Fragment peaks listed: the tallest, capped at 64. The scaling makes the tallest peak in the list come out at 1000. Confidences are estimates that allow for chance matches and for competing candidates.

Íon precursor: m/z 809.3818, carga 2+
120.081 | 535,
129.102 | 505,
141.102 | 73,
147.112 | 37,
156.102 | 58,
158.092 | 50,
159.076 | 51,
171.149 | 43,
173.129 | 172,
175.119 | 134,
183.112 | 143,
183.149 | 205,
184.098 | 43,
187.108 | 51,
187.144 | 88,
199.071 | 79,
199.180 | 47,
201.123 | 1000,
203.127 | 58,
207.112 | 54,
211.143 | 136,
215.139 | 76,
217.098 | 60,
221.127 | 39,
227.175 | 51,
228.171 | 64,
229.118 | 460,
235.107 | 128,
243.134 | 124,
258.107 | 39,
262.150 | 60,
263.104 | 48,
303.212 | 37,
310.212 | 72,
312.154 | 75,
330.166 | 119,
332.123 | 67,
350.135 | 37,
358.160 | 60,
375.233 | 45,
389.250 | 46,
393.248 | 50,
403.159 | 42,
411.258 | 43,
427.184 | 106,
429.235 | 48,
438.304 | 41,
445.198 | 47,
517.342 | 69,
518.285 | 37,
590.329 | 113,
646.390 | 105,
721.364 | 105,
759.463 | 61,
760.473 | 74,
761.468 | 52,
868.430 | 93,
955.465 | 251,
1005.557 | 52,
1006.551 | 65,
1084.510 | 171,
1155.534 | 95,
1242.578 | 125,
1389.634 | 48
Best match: LDFSAESFMSQISR
Confidence in the match: 0.99
PTMs: none
Bond coverage: 11 of 13
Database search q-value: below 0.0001
Protein: UDP-3-O-acyl-N-acetylglucosamine deacetylase (lpxC, B4F105)
Protein's organism: Proteus mirabilis
Neutral mass: 1616.749 Da
Fragment ions: imm F at 120.081, y1-NH3 at 158.092, int SA at 159.076, y1 at 175.119, a2 at 201.123, int FS-CO at 207.112, int FS-H2O at 217.098, b2 at 229.118, int FS at 235.107, y2 at 262.150, int DF at 263.104, int DFS-H2O at 332.123, int DFS at 350.135, y3 at 375.233, y5 at 590.329, y6 at 721.364, y7 at 868.430, y8 at 955.465, y9 at 1084.510, y10 at 1155.534, y11 at 1242.578, y12 at 1389.634

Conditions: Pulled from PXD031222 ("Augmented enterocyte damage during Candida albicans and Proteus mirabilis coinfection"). Species listed for the study: Candida albicans and Proteus mirabilis HI4320. Sample details: strain: HI4320; medium: KBM cell culture medium; treatment: none (unconditioned medium); time: 5 h. The peptides come from proteins digested with trypsin. MS instrument: Q Exactive HF.